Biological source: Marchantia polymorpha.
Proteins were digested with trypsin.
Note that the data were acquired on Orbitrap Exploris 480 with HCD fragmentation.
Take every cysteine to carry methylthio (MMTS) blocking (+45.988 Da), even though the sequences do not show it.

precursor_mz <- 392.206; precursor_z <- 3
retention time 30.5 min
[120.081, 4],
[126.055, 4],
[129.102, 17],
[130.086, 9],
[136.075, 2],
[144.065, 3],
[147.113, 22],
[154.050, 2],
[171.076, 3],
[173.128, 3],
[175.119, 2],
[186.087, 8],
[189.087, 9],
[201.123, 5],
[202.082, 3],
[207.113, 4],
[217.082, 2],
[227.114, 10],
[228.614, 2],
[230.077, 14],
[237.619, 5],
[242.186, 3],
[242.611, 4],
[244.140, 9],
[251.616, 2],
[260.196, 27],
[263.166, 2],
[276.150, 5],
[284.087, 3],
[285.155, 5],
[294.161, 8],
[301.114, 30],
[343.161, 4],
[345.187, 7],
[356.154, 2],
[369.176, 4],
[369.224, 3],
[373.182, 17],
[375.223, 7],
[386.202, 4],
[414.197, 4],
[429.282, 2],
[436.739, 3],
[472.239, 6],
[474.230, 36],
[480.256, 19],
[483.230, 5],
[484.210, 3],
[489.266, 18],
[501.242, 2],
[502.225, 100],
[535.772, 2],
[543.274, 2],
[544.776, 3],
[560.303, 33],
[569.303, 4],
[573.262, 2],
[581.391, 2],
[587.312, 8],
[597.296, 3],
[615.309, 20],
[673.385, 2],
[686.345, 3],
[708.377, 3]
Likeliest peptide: SREEIANDIK
Match probability: 99%
Chemical formula: C48H83N15O19 | Calculated monoisotopic mass: 1173.5990 Da | Explained intensity: 78% | Cleavages seen: 8 of 9 | Source protein: ATP-dependent Clp protease proteolytic subunit (AXG93_4735s1030, A0A176WNJ4) | Neutral mass: 1173.596 Da | Order not fixed by the main ion series: S1-R2
Peak identities: {"129.102": "y1-H2O", "130.086": "y1-NH3", "147.113": "y1", "186.087": "internal AN", "202.082": "internal ND-CO", "227.114": "b2-NH3", "230.077": "internal ND", "242.186": "y2-H2O", "242.611": "b4-H2O++", "244.140": "b2", "251.616": "b4++", "260.196": "y2", "301.114": "internal AND", "343.161": "internal NDI", "345.187": "a3", "356.154": "b3-NH3", "373.182": "b3", "375.223": "y3", "386.202": "p-H2O+++", "414.197": "internal IAND", "472.239": "y4-NH3", "474.230": "a4", "484.210": "b4-H2O", "489.266": "y4", "502.225": "b4", "535.772": "y9-NH3++", "543.274": "y5-NH3", "560.303": "y5", "587.312": "a5", "597.296": "b5-H2O", "615.309": "b5", "673.385": "y6", "686.345": "b6"}